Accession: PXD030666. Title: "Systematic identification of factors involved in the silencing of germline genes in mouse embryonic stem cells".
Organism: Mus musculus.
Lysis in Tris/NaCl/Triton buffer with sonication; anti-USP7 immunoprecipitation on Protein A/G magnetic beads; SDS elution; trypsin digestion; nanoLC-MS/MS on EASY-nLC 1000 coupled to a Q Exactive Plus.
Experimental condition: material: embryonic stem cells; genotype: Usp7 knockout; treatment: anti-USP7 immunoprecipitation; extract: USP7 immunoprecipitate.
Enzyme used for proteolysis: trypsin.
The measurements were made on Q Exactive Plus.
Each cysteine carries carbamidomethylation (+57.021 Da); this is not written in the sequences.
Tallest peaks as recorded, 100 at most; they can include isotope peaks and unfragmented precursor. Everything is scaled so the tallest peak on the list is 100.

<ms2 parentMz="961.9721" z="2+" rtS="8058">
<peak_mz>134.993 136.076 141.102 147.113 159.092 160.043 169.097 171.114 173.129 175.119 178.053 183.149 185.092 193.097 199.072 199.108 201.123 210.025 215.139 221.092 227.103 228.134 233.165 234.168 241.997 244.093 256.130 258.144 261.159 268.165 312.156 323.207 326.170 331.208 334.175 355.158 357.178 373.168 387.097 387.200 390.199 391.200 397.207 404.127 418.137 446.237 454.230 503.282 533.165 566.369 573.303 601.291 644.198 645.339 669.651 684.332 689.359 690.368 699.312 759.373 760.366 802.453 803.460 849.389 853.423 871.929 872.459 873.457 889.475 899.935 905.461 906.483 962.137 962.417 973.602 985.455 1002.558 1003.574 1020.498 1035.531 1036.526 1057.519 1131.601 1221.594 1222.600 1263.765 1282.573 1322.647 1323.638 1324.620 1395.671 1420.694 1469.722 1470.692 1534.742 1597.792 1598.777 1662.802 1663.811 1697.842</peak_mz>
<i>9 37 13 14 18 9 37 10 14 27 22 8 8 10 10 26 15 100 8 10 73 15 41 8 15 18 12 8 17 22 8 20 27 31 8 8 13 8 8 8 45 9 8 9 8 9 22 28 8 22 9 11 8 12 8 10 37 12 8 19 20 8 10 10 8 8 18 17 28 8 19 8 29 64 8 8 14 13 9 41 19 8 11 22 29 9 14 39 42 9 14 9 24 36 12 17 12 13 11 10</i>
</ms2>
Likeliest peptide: FLQDCQELSLWINEK
Reliability: 0.99
Modifications: only the fixed ones; Chemical formula: C86H131N21O27S; Calculated monoisotopic mass: 1921.9244 Da; Mass error: +2.7 ppm; Intensity explained: 21%; Backbone bonds with an ion: 10 of 14; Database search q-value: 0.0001; Protein: Spectrin beta chain, non-erythrocytic 1 (Sptbn1, Q62261); Residues: 1280-1294; Protein's organism: Mus musculus; Neutral mass: 1921.930 Da; Order taken from the database: F1-L2, D4-Q6, N13-E14
Marked peaks: 390.199 [y3], 233.165 [a2], 689.359 [y5], 503.282 [y4], 889.475 [y7], 872.459 [y7-NH3], 159.092 [imm(W)], 873.457 [y7-NH3 isotope], 261.159 [b2], 147.113 [y1], 1002.558 [y8], 1662.802 [y13], 1534.742 [y12], 690.368 [y5 isotope], 1131.601 [y9], 1663.811 [y13 isotope], 391.200 [y3 isotope], 258.144 [y2-H2O], 802.453 [y6], 373.168 [y3-NH3], 234.168 [a2 isotope]